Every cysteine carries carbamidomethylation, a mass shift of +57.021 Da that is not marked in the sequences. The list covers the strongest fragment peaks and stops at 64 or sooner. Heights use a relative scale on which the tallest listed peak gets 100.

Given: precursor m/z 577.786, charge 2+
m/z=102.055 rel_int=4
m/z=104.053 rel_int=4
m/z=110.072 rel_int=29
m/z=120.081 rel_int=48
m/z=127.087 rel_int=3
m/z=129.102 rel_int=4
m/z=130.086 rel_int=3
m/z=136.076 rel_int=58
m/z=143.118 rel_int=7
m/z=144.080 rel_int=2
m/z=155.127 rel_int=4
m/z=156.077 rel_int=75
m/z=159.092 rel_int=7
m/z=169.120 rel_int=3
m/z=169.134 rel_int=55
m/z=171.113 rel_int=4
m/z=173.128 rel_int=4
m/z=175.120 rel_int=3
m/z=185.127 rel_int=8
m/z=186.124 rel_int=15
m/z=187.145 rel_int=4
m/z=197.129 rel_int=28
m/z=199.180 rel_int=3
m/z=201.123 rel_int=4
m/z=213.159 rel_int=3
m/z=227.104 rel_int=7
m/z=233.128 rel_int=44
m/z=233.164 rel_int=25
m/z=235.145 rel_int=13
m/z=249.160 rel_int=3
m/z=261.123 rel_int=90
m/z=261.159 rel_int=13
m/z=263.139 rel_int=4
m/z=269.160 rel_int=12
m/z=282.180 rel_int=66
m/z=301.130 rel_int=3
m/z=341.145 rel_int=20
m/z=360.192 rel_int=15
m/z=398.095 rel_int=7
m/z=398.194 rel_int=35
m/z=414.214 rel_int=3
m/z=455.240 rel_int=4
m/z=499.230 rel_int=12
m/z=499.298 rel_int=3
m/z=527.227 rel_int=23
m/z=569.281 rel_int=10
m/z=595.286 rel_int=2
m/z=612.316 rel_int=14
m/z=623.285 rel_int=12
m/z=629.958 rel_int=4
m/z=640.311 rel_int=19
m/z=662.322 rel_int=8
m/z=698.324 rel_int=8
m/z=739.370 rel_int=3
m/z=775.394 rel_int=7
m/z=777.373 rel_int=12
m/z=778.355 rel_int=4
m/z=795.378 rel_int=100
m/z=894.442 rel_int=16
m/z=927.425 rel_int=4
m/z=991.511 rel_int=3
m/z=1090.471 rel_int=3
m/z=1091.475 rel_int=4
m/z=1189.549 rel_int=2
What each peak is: 795.378 y_6; 261.123 b_2; 156.077 y_1; 136.076 immonium Y; 169.134 PV-CO internal; 233.128 a_2; 398.194 y_6++; 110.072 immonium H; 197.129 PV internal; 527.227 PENW internal; 341.145 PEN internal; 640.311 PENWL internal; 894.442 y_7; 360.192 b_3; 777.373 y_6-H2O; 269.160 y_2; 569.281 y_4; 698.324 y_5; 159.092 immonium W; 227.104 PE internal; 102.055 immonium E; 455.240 y_3; 778.355 y_6-NH3; 991.511 y_8; 414.214 NWL internal; 301.130 NW internal
Candidates, best first: {"YPVPENWLH": 0.99}
PTMs: none; Formula: C56H75N13O14; Share of listed intensity explained: 67%; Bond coverage: 8 of 8; Species: Homo sapiens; Neutral mass: 1153.557 Da; Order taken from the database: none

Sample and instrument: The sample material stems from Homo sapiens. Conditions of this sample: material: formalin-fixed paraffin-embedded tumor tissue; clinical group: diffuse large B-cell lymphoma; mixed: patient tumor and super-SILAC cell line standard; extract: tryptic peptides, strong anion exchange fractionation. Fragmentation method: HCD.